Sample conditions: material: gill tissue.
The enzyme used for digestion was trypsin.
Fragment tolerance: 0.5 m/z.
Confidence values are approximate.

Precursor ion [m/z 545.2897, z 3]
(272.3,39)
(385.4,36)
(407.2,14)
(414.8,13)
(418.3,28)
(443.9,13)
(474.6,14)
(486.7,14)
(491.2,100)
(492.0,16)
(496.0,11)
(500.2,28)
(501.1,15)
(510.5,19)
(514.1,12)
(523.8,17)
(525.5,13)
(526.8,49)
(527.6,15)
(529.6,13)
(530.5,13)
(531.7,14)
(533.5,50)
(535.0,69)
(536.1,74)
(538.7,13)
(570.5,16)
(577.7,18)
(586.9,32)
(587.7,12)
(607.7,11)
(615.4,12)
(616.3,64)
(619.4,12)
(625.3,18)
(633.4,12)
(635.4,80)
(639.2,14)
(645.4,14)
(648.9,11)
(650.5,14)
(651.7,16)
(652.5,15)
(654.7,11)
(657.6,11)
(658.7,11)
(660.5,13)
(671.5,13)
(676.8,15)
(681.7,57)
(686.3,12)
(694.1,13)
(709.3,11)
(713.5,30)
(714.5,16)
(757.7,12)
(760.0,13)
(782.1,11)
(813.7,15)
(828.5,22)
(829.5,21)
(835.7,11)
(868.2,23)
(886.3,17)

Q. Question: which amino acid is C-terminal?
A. R (arginine).

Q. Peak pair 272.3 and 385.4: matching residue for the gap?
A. Taking the difference yields 113.1, in agreement with leucine or isoleucine (L/I), residue mass 113.1.

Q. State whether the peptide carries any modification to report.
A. The answer is no.

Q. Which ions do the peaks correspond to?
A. 272.3 (y2); 385.4 (y3); 418.3 (y7^2+); 443.9 (b8^2+); 491.2 (b9-18^2+); 500.2 (b9^2+); 531.7 (y9^2+); 535.0 (b10-18^2+); 616.3 (b11-18^2+); 625.3 (b11^2+); 635.4 (y5); 681.7 (b12^2+); 686.3 (b6); 886.3 (b8)

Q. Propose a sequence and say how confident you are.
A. QTNNDILSISYLPR (99%)